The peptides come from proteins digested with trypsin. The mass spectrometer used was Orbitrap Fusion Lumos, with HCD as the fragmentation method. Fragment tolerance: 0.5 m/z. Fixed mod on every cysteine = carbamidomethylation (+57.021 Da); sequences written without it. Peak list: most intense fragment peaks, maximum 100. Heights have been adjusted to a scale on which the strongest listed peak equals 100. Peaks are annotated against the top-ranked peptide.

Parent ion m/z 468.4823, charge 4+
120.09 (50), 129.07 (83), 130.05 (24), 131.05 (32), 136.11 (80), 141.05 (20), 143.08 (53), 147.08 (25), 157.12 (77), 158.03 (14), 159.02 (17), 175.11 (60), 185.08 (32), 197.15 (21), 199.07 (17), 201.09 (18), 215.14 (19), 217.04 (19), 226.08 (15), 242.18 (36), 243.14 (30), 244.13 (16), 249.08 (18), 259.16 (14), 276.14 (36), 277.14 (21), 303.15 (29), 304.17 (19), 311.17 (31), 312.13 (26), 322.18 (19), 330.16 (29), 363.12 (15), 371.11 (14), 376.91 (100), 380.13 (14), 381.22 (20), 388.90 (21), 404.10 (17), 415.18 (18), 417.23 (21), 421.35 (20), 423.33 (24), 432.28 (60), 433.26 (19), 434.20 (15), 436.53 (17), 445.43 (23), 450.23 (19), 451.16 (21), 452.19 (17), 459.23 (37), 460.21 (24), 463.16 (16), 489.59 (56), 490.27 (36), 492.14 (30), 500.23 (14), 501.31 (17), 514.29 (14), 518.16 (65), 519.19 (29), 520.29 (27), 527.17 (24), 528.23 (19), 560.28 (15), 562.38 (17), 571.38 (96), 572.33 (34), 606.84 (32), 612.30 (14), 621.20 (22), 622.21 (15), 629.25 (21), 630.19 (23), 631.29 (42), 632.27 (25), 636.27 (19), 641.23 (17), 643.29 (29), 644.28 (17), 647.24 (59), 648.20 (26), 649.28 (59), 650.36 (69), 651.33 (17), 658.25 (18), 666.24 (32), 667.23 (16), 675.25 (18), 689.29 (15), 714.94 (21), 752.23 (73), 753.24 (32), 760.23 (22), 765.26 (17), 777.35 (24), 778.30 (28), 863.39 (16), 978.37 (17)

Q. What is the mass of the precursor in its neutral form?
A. Using (m/z − 1.00728) × 4, the mass is 1869.900 Da.

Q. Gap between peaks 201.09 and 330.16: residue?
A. Gap 129.07: glutamate (E), residue mass 129.04.

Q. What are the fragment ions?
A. [(175.11, "y(1) +R"), (303.15, "y(2) +K"), (432.28, "y(3) +E"), (560.28, "y(4) +K"), (689.29, "y(5) +E"), (863.39, "y(7) +SS"), (978.37, "y(8) +D"), (489.59, "y(8)²⁺"), (571.38, "y(9)²⁺ +Y"), (606.84, "y(10)²⁺ +A"), (650.36, "y(11)²⁺ +S"), (714.94, "y(12)²⁺ +E"), (201.09, "b(2) +IS"), (330.16, "b(3) +E"), (157.12, "y(1)-H2O"), (136.11, "Y immonium"), (433.26, "y(3) isotope")]

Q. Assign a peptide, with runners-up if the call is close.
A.
1. ISELESAYDSSEKEKR (99%)